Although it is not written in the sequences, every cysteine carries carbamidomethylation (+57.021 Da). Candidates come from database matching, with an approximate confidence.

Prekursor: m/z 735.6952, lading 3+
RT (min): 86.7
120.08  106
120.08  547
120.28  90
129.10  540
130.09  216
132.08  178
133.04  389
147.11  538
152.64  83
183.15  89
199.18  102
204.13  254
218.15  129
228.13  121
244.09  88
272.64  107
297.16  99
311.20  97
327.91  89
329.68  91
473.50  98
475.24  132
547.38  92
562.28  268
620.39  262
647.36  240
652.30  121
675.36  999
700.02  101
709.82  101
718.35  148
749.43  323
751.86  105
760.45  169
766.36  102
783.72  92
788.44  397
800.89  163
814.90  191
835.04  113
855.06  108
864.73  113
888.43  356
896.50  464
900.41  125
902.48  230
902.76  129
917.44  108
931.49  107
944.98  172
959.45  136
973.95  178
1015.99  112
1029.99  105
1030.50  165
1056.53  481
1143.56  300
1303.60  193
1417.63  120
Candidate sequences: {"RGNFSILNCSCFEGRFLK": "99%"}
Precursor mass error: +0.8 ppm
Measured neutral mass: 2204.064 Da
Peak assignments:
- immonium F, 120.08
- y1-H2O+, 129.10
- y1-NH3+, 130.09
- immonium C(cam), 133.04
- y1+, 147.11
- y3++, 204.13
- LN internal, 228.13
- b5-H2O++, 272.64
- b4+, 475.24
- b5+, 562.28
- y5+, 620.39
- a6+, 647.36
- y10++, 652.30
- b6+, 675.36
- y6+, 749.43
- a7+, 760.45
- b7+, 788.44
- y7+, 896.50
- b8+, 902.48
- y17-H2O++, 1015.99
- b17++, 1029.99
- y8+, 1056.53
- y9+, 1143.56
- y10+, 1303.60
- y11+, 1417.63

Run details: The digestion used trypsin. Peptides were fragmented with HCD and the spectra were recorded on Orbitrap Exploris 480.